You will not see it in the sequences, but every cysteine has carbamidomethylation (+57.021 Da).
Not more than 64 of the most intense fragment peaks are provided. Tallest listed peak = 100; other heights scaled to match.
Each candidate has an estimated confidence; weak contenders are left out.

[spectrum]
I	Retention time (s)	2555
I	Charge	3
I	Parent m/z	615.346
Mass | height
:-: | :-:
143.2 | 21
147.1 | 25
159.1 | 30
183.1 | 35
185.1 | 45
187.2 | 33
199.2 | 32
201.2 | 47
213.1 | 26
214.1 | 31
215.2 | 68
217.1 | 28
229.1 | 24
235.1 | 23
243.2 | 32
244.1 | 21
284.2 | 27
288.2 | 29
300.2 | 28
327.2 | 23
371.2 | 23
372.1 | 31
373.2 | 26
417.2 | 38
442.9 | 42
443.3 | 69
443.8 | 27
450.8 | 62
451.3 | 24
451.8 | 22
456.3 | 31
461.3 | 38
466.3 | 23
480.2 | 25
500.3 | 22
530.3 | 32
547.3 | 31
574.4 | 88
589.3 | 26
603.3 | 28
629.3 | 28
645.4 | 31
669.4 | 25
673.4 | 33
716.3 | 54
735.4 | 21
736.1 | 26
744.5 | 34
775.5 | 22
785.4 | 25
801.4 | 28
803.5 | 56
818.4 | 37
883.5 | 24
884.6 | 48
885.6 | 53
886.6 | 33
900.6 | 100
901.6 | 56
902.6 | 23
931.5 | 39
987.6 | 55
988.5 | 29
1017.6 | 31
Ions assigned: 147.1 -> y(1) | 215.2 -> a(2) | 243.2 -> b(2) | 443.3 -> b(4)-H2O | 450.8 -> y(9)^2 | 461.3 -> b(4) | 500.3 -> y(4)-NH3 | 574.4 -> y(5) or b(5) | 645.4 -> y(6) | 673.4 -> b(6) | 716.3 -> y(7) | 744.5 -> b(7) | 785.4 -> b(16)^2 or y(8)-H2O | 801.4 -> y(16)^2 | 803.5 -> y(8) | 883.5 -> y(9)-NH3 | 900.6 -> y(9) | 901.6 -> y(9) iso1 | 987.6 -> y(10) | 988.5 -> y(10) iso1
Plausible peptides:
#1 EIFAIVAISPSAAGLEQK (prob. 0.99)
PTMs: none
Chemical formula: C84H138N20O26
Calculated mass: 1843.0091 Da
Explained intensity: 41%
Protein match: Large ribosomal subunit protein uL3 (rpl3, A9A5J4)
Taxon: Nitrosopumilus maritimus
Measured neutral mass: 1843.016 Da
Order not fixed by the main ion series: E1-I2, F3-A4, I5-V6, A13-Q17

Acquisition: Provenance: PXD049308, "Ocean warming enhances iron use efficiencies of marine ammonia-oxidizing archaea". The sample derives from Nitrosopumilus maritimus SCM1. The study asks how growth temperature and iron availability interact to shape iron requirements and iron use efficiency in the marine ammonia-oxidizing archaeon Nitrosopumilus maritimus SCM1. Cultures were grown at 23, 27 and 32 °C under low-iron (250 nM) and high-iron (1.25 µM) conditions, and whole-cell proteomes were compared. Recorded for this sample: strain: SCM1; material: whole cells; medium: trace metal clean medium with 1 mM ammonia. Cleavage enzyme: trypsin. The spectra were recorded on Orbitrap Fusion. The fragment scans are low resolution (about ±0.5 m/z).